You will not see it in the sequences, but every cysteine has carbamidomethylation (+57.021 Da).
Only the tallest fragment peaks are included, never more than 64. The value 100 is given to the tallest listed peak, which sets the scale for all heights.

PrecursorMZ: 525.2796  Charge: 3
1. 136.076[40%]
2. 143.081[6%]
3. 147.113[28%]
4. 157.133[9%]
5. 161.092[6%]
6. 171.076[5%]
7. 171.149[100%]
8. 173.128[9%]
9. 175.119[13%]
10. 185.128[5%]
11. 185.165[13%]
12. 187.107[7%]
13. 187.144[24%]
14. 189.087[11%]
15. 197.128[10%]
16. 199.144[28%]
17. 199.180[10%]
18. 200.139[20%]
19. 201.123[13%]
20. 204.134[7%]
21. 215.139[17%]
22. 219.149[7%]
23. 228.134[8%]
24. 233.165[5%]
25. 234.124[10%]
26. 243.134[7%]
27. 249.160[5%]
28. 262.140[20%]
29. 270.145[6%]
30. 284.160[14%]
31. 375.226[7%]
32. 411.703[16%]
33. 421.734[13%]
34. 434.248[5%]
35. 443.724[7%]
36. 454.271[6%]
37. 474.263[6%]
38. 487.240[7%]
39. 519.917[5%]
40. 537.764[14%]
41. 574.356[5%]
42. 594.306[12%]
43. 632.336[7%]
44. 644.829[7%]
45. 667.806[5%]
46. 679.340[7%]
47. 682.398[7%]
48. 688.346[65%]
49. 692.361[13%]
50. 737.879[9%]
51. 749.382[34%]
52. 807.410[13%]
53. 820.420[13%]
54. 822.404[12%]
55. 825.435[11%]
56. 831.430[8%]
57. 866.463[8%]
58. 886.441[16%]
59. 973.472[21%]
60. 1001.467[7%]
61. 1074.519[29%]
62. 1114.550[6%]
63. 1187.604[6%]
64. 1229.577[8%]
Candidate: VVSTITSHGPGYLDK [99%]
Modifications: none
Calculated mass: 1572.8148 Da
Error: +1.4 ppm
Intensity explained: 63%
Bonds covered: 12 of 14
Precursor neutral mass: 1572.817 Da
Peak labels:
1. 136.076[40%] imm Y
2. 143.081[6%] unassigned
3. 147.113[28%] y(1)
4. 157.133[9%] unassigned
5. 161.092[6%] ST-CO internal
6. 171.076[5%] ST-H2O internal
7. 171.149[100%] a(2)
8. 173.128[9%] unassigned
9. 175.119[13%] unassigned
10. 185.128[5%] unassigned
11. 185.165[13%] unassigned
12. 187.107[7%] VS internal
13. 187.144[24%] TI-CO internal
14. 189.087[11%] ST internal
15. 197.128[10%] TI-H2O internal
16. 199.144[28%] b(2)
17. 199.180[10%] unassigned
18. 200.139[20%] unassigned
19. 201.123[13%] unassigned
20. 204.134[7%] unassigned
21. 215.139[17%] TI internal
22. 219.149[7%] unassigned
23. 228.134[8%] unassigned
24. 233.165[5%] unassigned
25. 234.124[10%] unassigned
26. 243.134[7%] unassigned
27. 249.160[5%] unassigned
28. 262.140[20%] y(2)
29. 270.145[6%] unassigned
30. 284.160[14%] unassigned
31. 375.226[7%] y(3)
32. 411.703[16%] unassigned
33. 421.734[13%] unassigned
34. 434.248[5%] unassigned
35. 443.724[7%] y(8)^2
36. 454.271[6%] unassigned
37. 474.263[6%] unassigned
38. 487.240[7%] y(9)^2
39. 519.917[5%] unassigned
40. 537.764[14%] y(10)^2
41. 574.356[5%] unassigned
42. 594.306[12%] y(11)^2
43. 632.336[7%] unassigned
44. 644.829[7%] y(12)^2
45. 667.806[5%] unassigned
46. 679.340[7%] y(13)-H2O^2
47. 682.398[7%] unassigned
48. 688.346[65%] y(13)^2
49. 692.361[13%] y(6)
50. 737.879[9%] y(14)^2
51. 749.382[34%] y(7)
52. 807.410[13%] unassigned
53. 820.420[13%] unassigned
54. 822.404[12%] unassigned
55. 825.435[11%] unassigned
56. 831.430[8%] unassigned
57. 866.463[8%] unassigned
58. 886.441[16%] y(8)
59. 973.472[21%] y(9)
60. 1001.467[7%] unassigned
61. 1074.519[29%] y(10)
62. 1114.550[6%] unassigned
63. 1187.604[6%] y(11)
64. 1229.577[8%] unassigned

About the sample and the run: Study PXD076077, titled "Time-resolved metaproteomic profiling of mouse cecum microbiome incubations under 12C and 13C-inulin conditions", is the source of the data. Mouse cecal microbial communities were incubated anaerobically in diluted medium with inulin, either unlabeled or uniformly 13C-labeled, to trace substrate assimilation into proteins by proteomic stable isotope probing. Samples were taken over a 24-hour time course (0–24 h) with biological replicates and analysed by label-free metaproteomics. The sample was digested using trypsin. MS/MS on Orbitrap Fusion, fragmentation by HCD.